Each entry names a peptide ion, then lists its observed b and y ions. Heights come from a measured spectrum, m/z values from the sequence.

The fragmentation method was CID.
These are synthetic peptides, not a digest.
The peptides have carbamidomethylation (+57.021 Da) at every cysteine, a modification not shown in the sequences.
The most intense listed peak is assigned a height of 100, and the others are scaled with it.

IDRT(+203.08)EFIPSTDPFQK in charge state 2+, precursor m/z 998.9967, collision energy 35
422.240 | 2 [y3]
519.293 | 74 [y4]
634.320 | 2 [y5]
682.341 | 3 [b10 2+]
735.367 | 2 [y6]
818.389 | 4 [b5]
822.399 | 2 [y7]
861.915 | 1 [b13 2+]
884.941 | 28 [y13 2+]
919.452 | 49 [y8]
925.944 | 2 [b14 2+]
942.455 | 3 [y14 2+]
965.457 | 7 [b6]
1032.536 | 3 [y9]
1078.542 | 37 [b7]
1175.594 | 2 [b8]
1179.604 | 4 [y10]
1262.626 | 2 [b9]
1308.647 | 2 [y11]
1363.674 | 3 [b10]
1478.701 | 100 [b11]
1722.822 | 1 [b13]
1850.881 | 2 [b14]

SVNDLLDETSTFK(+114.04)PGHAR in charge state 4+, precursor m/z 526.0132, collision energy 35
187.108 | 8 [b2]
269.148 | 2 [y5 2+]
301.151 | 1 [b3]
343.186 | 7 [y8 3+]
372.197 | 3 [y9 3+]
390.217 | 3 [y6 2+]
405.879 | 2 [y10 3+]
416.178 | 2 [b4]
448.893 | 2 [y11 3+]
463.751 | 7 [y7 2+]
487.236 | 7 [y12 3+]
514.275 | 12 [y8 2+]
537.289 | 5 [y5]
557.791 | 16 [y9 2+]
562.625 | 2 [y14 3+]
600.967 | 5 [y15 3+]
608.315 | 8 [y10 2+]
638.982 | 100 [y16 3+]
642.346 | 3 [b6]
672.836 | 8 [y11 2+]
730.350 | 18 [y12 2+]
757.373 | 2 [b7]
786.892 | 6 [y13 2+]
843.434 | 5 [y14 2+]
886.415 | 1 [b8]

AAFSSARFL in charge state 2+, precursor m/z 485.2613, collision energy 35
143.081 | 3 [b2]
279.170 | 16 [y2]
290.150 | 16 [b3]
346.180 | 2 [b7 2+]
377.182 | 16 [b4]
414.224 | 100 [y7 2+]
419.714 | 11 [b8 2+]
435.271 | 12 [y3]
449.743 | 3 [y8 2+]
464.214 | 14 [b5]
506.309 | 34 [y4]
535.251 | 5 [b6]
593.341 | 35 [y5]
680.373 | 45 [y6]
691.352 | 23 [b7]
827.441 | 23 [y7]
838.421 | 14 [b8]

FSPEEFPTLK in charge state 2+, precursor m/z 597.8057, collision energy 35
235.108 | 2 [b2]
458.297 | 2 [y4]
480.755 | 100 [y8 2+]
605.366 | 3 [y5]
734.408 | 2 [y6]
737.314 | 1 [b6]
960.504 | 8 [y8]

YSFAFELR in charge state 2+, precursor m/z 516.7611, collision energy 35
175.119 | 3 [y1]
251.103 | 26 [b2]
288.203 | 10 [y2]
391.713 | 21 [y6 2+]
398.171 | 10 [b3]
417.246 | 19 [y3]
435.229 | 3 [y7 2+]
469.208 | 23 [b4]
564.314 | 71 [y4]
616.277 | 6 [b5]
635.351 | 53 [y5]
745.319 | 4 [b6]
782.420 | 100 [y6]
858.403 | 2 [b7]
869.452 | 14 [y7]

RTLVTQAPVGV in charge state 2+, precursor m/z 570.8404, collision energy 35
175.108 | 5 [y2]
258.156 | 4 [b2]
274.176 | 2 [y3]
286.182 | 2 [b5 2+]
371.229 | 82 [y4]
434.256 | 30 [b8 2+]
442.266 | 41 [y5]
470.309 | 35 [b4]
483.790 | 48 [b9 2+]
512.301 | 57 [b10 2+]
671.372 | 20 [y7]
699.415 | 33 [b6]
770.441 | 100 [y8]
867.505 | 2 [b8]
883.525 | 2 [y9]
966.573 | 29 [b9]
1023.595 | 7 [b10]

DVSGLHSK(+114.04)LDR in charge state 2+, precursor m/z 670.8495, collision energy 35
215.103 | 3 [b2]
290.146 | 6 [y2]
302.135 | 1 [b3]
359.156 | 6 [b4]
403.230 | 8 [y3]
435.233 | 32 [y6 2+]
472.240 | 7 [b5]
491.775 | 8 [y7 2+]
520.286 | 21 [y8 2+]
563.802 | 100 [y9 2+]
583.794 | 2 [b10 2+]
609.299 | 25 [b6]
613.336 | 72 [y10 2+]
645.368 | 16 [y4]
696.331 | 6 [b7]
732.400 | 59 [y5]
869.459 | 68 [y6]
938.469 | 4 [b8]
982.543 | 6 [y7]
1039.564 | 8 [y8]
1051.553 | 6 [b9]
1126.596 | 10 [y9]
1166.580 | 16 [b10]

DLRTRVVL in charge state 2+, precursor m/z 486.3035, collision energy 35
229.118 | 3 [b2]
231.170 | 4 [y2]
321.688 | 13 [b5 2+]
371.222 | 8 [b6 2+]
372.248 | 100 [y6 2+]
385.219 | 5 [b3]
420.756 | 33 [b7 2+]
428.790 | 95 [y7 2+]
587.388 | 18 [y5]